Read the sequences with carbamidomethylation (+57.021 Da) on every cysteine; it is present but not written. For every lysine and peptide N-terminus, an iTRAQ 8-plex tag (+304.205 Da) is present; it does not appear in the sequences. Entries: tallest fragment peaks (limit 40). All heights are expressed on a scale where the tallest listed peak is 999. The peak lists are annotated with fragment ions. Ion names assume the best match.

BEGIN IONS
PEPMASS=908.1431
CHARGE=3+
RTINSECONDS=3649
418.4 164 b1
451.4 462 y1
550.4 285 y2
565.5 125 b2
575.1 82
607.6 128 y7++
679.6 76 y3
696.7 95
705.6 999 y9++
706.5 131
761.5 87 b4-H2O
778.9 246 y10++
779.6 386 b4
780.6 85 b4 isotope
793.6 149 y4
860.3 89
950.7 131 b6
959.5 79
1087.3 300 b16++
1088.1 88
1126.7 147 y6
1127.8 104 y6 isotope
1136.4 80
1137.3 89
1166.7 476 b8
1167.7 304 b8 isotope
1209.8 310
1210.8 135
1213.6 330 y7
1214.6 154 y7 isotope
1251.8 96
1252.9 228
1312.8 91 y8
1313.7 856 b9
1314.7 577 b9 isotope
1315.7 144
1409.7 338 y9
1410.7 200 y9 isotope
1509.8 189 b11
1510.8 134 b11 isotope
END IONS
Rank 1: IFTLGNSEFPVSW[+31.9898]DNEVK (prob. 85%); else none of these (prob. 15%)
PTMs: dioxidation on W13 | Matched intensity: 82% | Cleavages seen: 13 of 17 | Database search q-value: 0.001 | From protein: Actin-histidine N-methyltransferase (Setd3, G3V6U9) | Measured neutral mass: 2721.407 Da

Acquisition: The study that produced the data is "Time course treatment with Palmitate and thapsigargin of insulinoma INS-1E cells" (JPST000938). The biological source of the sample is Rattus rattus. Experimental condition: material: INS-1E insulinoma cells; strain: INS-1E. Protease for the digest: trypsin. Instrument used: LTQ Orbitrap Velos. Fragmentation used: CID. MS2 resolution: low (0.5 m/z tolerance).